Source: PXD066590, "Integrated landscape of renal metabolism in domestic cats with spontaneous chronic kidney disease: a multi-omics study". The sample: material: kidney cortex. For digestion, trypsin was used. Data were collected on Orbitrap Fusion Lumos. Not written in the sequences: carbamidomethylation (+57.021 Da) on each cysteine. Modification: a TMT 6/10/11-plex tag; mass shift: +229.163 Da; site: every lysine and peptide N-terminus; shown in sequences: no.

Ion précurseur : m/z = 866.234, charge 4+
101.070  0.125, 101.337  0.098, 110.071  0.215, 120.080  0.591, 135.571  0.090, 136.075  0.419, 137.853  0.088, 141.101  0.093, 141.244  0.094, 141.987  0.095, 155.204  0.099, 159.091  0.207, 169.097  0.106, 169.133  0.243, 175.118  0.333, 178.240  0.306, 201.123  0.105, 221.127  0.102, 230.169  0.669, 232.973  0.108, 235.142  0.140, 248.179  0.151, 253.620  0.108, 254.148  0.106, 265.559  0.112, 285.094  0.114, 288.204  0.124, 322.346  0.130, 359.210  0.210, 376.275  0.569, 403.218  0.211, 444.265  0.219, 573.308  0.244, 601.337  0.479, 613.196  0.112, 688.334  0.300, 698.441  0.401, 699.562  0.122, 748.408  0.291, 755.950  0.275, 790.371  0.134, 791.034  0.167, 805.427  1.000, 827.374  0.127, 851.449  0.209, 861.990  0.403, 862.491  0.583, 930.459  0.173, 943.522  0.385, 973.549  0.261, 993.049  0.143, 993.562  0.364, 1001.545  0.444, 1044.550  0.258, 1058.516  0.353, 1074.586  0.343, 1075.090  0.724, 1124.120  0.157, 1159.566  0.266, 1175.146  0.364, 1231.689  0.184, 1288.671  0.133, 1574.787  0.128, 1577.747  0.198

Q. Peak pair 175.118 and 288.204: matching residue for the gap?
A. Gap 113.086: leucine or isoleucine (L/I), residue mass 113.084.

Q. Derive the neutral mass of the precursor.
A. The m/z less the proton mass (1.00728), all multiplied by 4, is 3460.907 Da.

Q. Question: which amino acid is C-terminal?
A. It is arginine (R).

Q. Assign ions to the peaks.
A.
175.118 → y1+ +R
288.204 → y2+ +L
698.441 → y7++
755.950 → y8++ +D
861.990 → y10++ +PD
943.522 → y11++ +Y
993.049 → y12++ +V
1074.586 → y13++ +Y
1124.120 → y14++ +V
359.210 → b1+ +E
601.337 → b3+ +EI
748.408 → b4+ +F
805.427 → b5+ +G
1001.545 → b7+ +PV
973.549 → a7+
254.148 → internal GPV
120.080 → imm. F
136.075 → imm. Y
230.169 → intact tag
862.491 → y10++ isotope
1075.090 → y13++ isotope

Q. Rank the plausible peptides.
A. EEIFGPVLTVYVYPDDKYKETLR - 0.99
Likely also present: EVDDLEQWIAER [z=2] - b3+ 573.308, b4+ 688.334, b6+ 930.459, y8+ 1044.550, b7+ 1058.516, y9+ 1159.566